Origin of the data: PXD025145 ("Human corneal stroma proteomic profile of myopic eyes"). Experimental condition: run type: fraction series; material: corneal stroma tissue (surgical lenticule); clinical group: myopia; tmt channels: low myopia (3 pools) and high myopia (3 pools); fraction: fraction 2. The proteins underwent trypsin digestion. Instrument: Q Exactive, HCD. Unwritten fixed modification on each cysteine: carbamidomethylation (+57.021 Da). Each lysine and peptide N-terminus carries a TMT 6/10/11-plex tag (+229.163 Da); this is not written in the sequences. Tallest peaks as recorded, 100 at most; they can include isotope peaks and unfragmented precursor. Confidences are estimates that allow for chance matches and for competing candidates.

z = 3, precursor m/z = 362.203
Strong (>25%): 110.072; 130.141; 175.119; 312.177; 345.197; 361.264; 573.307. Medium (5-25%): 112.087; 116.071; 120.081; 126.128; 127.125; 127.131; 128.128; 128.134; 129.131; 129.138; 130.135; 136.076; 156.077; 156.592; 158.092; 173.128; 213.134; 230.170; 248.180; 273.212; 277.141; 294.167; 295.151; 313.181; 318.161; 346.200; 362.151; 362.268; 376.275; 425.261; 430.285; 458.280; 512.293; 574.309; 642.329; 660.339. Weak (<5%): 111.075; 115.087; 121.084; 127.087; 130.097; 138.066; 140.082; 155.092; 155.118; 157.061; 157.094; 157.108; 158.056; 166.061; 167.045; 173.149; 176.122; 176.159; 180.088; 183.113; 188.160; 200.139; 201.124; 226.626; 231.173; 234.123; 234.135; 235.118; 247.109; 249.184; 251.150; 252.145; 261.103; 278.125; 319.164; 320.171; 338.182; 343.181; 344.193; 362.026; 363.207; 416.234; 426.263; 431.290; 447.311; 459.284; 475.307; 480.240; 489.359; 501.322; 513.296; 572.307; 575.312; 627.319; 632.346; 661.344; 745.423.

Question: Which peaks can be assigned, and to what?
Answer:
- y1, 175.119
- y2, 312.177
- y2(2+), 156.592
- y3, 425.261
- y3(2+), 213.134
- y4, 512.293
- y5, 627.319
- b1, 345.197
- b2, 458.280
- b3, 573.307
- b4, 660.339
- y1-H2O, 157.108
- y1-NH3, 158.092
- y2-H2O, 294.167
- y2-NH3, 295.151
- b4-H2O, 642.329
- a2, 430.285
- a4, 632.346
- SL-CO internal, 173.128
- SL-H2O internal, 183.113
- SL internal, 201.124
- LH internal, 251.150
- SLH-H2O internal, 320.171
- SLH internal, 338.182
- imm H, 110.072
- imm R-NH3, 112.087
- tag ion, 230.170
- tag reporter, 126.128
- tag reporter, 127.125
- tag reporter, 127.131
- tag reporter, 128.128
- tag reporter, 128.134
- tag reporter, 129.131
- tag reporter, 129.138
- tag reporter, 130.135
- tag reporter, 130.141
- imm H+i, 111.075
- y2(2+)+i, 157.094
- y1+i, 176.122
- tag ion+i, 231.173
- y2+i, 313.181
- b1+i, 346.200
- y3+i, 426.263
- a2+i, 431.290
- b2+i, 459.284
- y4+i, 513.296
- b3+i, 574.309
- b3+2i, 575.312
- b4+i, 661.344

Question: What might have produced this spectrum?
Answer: DLDSLHR (99%)